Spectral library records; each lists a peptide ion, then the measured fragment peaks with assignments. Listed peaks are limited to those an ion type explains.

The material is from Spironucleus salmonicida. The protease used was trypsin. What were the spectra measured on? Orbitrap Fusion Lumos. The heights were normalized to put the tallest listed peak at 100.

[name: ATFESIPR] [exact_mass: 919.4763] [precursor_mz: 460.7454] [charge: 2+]
m/e	INTENSITY %	ion
120.081	41	immonium F
145.097	14	a2
155.081	2	b2-18
173.092	12	b2
175.119	6	y1
201.123	2	int. SI
221.128	12	int. TF-28
231.112	2	int. TF-18
249.123	19	int. TF
255.145	17	y2-17
272.171	19	y2
277.118	13	int. FE
302.149	8	b3-18
320.158	2	b3
346.139	5	int. FES-18
364.149	6	int. FES
365.696	2	y6-18^2+
374.703	2	y6^2+
385.256	10	y3
451.740	2	parent-18^2+
472.287	100	y4
583.319	12	y5-18
601.329	72	y5
748.397	74	y6
849.445	5	y7
How sure: 0.99

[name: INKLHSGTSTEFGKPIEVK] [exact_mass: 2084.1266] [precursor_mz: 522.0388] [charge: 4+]
m/e	INTENSITY %	ion
120.081	24	immonium F
129.102	80	y1-18
130.086	19	y1-17
147.113	21	y1
183.149	21	int. PI-28
186.124	24	int. GK
211.108	6	b2-17
211.144	15	int. PI
228.134	7	b2
243.145	6	int. NK
246.181	52	y2
251.150	5	int. LH
293.183	16	y5^2+
340.187	34	int. PIE
356.230	14	b3
375.223	12	y3
439.255	19	int. PIEV
459.277	7	y8^2+
493.289	12	int. NKLH
517.537	12	parent-18^4+
517.787	6	parent-17^4+
539.614	6	y15^3+
585.360	100	y5
620.006	18	y17^3+
658.021	49	y18^3+
731.388	11	y14-18^2+
740.391	13	y14^2+
740.890	19	y14^2+ M+1
770.476	22	y7
799.909	12	y15-18^2+
800.417	21	y15-18^2+ M+1
808.917	32	y15^2+
865.457	19	y16^2+
917.547	26	y8
1147.635	6	y10
How sure: 0.99

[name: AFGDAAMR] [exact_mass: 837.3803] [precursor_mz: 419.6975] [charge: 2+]
m/e	INTENSITY %	ion
120.081	66	immonium F
175.118	9	y1
191.117	51	a2
205.097	2	int. FG
219.112	9	b2
244.092	3	int. GDA
289.131	7	y2-17
306.159	2	y2
315.128	3	int. GDAA
320.123	2	int. FGD
360.169	2	y3-17
377.195	6	y3
448.233	45	y4
533.232	1	b6
563.259	17	y5
602.270	3	y6-18
603.254	4	y6-17
620.280	100	y6
767.349	6	y7
How sure: 0.99